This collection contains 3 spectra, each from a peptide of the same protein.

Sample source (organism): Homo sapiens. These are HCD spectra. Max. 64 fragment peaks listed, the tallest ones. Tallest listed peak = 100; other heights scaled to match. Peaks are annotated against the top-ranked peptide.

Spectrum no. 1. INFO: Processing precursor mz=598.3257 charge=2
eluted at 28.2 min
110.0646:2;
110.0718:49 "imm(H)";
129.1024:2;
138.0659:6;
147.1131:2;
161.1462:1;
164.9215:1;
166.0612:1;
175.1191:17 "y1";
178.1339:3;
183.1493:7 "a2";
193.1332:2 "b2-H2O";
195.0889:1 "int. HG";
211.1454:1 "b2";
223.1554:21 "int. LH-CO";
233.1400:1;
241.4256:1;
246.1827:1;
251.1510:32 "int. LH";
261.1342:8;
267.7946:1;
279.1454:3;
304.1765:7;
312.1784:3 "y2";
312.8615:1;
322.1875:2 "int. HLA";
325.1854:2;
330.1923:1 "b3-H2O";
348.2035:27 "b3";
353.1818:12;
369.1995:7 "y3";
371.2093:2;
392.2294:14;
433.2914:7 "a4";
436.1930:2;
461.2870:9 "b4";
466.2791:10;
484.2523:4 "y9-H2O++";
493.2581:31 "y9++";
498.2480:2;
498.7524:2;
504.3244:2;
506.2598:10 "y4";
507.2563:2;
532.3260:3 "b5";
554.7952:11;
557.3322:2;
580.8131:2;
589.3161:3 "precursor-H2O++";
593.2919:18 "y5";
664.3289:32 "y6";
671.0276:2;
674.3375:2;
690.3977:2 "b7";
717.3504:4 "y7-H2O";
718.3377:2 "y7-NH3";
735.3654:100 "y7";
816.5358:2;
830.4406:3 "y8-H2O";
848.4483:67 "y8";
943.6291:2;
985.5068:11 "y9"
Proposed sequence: PLHLAASHGHR
Est. probability: 0.99

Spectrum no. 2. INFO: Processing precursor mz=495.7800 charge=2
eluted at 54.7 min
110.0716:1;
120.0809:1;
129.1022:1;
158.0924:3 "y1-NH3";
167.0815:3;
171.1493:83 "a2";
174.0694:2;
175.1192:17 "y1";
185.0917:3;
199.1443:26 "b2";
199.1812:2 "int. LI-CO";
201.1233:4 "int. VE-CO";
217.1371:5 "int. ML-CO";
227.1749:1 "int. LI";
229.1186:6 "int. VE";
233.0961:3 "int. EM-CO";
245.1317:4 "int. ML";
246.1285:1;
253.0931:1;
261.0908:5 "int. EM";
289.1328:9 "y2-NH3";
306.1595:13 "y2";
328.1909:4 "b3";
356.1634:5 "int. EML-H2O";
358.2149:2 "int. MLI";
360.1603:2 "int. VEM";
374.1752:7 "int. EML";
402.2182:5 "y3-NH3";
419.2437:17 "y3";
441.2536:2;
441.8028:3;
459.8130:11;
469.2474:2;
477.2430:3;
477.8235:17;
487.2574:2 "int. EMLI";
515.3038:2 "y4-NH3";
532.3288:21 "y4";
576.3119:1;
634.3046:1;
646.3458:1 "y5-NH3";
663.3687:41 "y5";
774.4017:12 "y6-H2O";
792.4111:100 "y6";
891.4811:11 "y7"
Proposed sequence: VVEMLIMR
Est. probability: 0.90

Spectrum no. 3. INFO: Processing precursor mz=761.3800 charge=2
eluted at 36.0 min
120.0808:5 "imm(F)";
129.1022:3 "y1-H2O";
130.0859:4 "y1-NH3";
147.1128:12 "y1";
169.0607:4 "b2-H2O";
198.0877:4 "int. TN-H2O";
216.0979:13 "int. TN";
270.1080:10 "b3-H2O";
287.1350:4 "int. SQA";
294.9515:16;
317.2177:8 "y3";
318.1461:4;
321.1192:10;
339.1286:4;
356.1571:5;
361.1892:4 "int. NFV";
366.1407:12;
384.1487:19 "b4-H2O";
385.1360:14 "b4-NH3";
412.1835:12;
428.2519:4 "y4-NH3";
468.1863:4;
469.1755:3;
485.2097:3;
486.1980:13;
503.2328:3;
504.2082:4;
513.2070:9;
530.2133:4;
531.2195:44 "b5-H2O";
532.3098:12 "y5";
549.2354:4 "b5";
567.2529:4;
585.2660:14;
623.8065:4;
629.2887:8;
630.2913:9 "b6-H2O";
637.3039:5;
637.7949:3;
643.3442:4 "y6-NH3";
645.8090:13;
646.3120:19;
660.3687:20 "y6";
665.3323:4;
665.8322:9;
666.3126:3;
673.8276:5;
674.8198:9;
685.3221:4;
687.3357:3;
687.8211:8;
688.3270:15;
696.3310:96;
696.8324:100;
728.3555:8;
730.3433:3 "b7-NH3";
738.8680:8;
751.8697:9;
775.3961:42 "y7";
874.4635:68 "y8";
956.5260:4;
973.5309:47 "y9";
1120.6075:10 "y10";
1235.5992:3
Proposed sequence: EGTNFVVDQSQAVK
Est. probability: 0.99

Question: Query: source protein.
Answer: Scaffold protein ILK (ILK, Q13418).

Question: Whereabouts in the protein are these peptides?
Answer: VVEMLIMR (49-56), PLHLAASHGHR (70-80), EGTNFVVDQSQAVK (283-296).

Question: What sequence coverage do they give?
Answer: Out of 452 residues, 33; that is 7%.